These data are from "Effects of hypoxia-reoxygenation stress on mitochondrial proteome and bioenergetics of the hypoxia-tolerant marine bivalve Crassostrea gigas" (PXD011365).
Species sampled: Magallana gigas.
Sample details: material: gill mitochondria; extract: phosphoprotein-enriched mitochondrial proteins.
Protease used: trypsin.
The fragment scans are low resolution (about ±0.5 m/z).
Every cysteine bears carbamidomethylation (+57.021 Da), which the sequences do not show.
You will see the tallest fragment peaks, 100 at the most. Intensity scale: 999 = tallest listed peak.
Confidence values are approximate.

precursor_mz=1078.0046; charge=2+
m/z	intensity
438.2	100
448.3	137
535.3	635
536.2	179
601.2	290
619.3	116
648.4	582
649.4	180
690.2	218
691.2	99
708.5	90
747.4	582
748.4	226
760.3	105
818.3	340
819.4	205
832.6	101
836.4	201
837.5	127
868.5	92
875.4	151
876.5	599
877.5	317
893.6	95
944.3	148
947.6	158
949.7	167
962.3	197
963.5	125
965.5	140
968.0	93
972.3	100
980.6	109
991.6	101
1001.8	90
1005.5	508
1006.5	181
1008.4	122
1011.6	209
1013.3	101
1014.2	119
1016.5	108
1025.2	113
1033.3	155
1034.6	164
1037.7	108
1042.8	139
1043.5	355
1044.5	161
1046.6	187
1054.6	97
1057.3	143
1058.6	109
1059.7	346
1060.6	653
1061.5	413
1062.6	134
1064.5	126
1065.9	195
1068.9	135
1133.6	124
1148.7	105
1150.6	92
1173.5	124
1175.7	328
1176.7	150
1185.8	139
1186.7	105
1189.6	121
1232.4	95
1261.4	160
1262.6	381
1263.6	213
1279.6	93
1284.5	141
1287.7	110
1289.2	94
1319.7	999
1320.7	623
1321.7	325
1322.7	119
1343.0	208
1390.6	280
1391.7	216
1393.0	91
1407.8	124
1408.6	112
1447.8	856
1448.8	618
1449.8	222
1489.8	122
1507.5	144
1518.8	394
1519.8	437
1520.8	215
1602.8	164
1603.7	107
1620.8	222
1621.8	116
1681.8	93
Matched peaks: 1319.7 [y12] | 1447.8 [y14] | 535.3 [y4] | 1320.7 [y12 13C] | 1448.8 [y14 13C] | 876.5 [y7] | 747.4 [y6] | 648.4 [y5] | 1005.5 [y8] | 1519.8 [y15 13C] | 1518.8 [y15] | 1262.6 [y11] | 818.3 [b8-H2O] | 1175.7 [y10] | 877.5 [y7 13C] | 1390.6 [b14-H2O or y13] | 748.4 [y6 13C] | 1620.8 [b16] | 1263.6 [y11 13C] | 836.4 [b8] | 962.3 [b10-H2O] | 1006.5 [y8 13C] | 649.4 [y5 13C] | 536.2 [y4 13C] | 949.7 [y18^2] | 1602.8 [b16-H2O] | 875.4 [b9-H2O] | 1176.7 [y10 13C] | 448.3 [y3] | 1068.9 [prec-H2O^2] | 837.5 [b8 13C] | 963.5 [b10-H2O 13C] | 619.3 [b5-H2O] | 1621.8 [b16 13C] | 1681.8 [y16] | 1279.6 [b13] | 1150.6 [b12]
Best match: EQESYAGAGSVAEEVLSCIR
Confidence in the match: very strong, 99%
Calculated monoisotopic mass: 2153.9899 Da; Precursor error: +2.2 ppm; Intensity explained: 54%; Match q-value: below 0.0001; Order not fixed by the main ion series: E1-Q2, E3-S4, G7-A8, V11-A12, C18-R20